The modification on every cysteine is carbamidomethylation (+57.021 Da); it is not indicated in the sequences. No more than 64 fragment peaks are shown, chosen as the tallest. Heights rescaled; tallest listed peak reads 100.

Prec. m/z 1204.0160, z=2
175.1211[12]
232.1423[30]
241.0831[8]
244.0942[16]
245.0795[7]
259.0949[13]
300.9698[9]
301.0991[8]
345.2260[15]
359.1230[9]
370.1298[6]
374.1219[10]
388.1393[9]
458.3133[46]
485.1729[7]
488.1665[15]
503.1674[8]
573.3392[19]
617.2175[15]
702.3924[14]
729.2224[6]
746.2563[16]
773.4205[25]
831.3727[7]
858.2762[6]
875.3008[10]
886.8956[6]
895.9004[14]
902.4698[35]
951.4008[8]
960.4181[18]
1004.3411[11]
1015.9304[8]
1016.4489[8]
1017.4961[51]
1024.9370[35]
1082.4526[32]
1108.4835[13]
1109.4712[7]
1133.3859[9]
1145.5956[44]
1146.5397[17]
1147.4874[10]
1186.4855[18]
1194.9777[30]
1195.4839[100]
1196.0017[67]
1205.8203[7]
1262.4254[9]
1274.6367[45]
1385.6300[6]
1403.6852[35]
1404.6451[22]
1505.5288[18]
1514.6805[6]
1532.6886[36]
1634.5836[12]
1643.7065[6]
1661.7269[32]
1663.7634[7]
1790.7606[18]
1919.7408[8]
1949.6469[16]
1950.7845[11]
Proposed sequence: NEDEEEEEEEKDEAEDLLGR
Certainty: high
Formula: C95H147N25O48
Source protein: FACT complex subunit SPT16 (SUPT16H, Q9Y5B9)
Position in protein: 434-453
Species: Homo sapiens
Measured neutral mass: 2406.017 Da
Residues whose order the peaks leave open: N1-E2
What each peak is: y1+ (175.1211); y2+ (232.1423); int(EE-H2O) (241.0831); b2+ (244.0942); int(ED) (245.0795); int(EE) (259.0949); y3+ (345.2260); b3+ (359.1230); int(EEE-H2O) (370.1298); int(EDE) (374.1219); int(EEE) (388.1393); y4+ (458.3133); b4+ (488.1665); int(EDEE) (503.1674); y5+ (573.3392); b5+ (617.2175); y6+ (702.3924); b6-NH3+ (729.2224); b6+ (746.2563); y7+ (773.4205); y14++ (831.3727); b7-NH3+ (858.2762); b7+ (875.3008); y15-H2O++ (886.8956); y15++ (895.9004); y8+ (902.4698); y16-H2O++ (951.4008); y16++ (960.4181); b8+ (1004.3411); y17-H2O++ (1015.9304); y17-NH3++ (1016.4489); y9+ (1017.4961); y17++ (1024.9370); y18++ (1082.4526); b9+ (1133.3859); y10+ (1145.5956); parent-H2O++ (1194.9777); parent-NH3++ (1195.4839); b10+ (1262.4254); y11+ (1274.6367); y12-H2O+ (1385.6300); y12+ (1403.6852); b12+ (1505.5288); y13-H2O+ (1514.6805); y13+ (1532.6886); b13+ (1634.5836); y14+ (1661.7269); y15+ (1790.7606)

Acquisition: The sample was sourced from Homo sapiens. The protease used was trypsin. Acquisition: HCD on Q Exactive.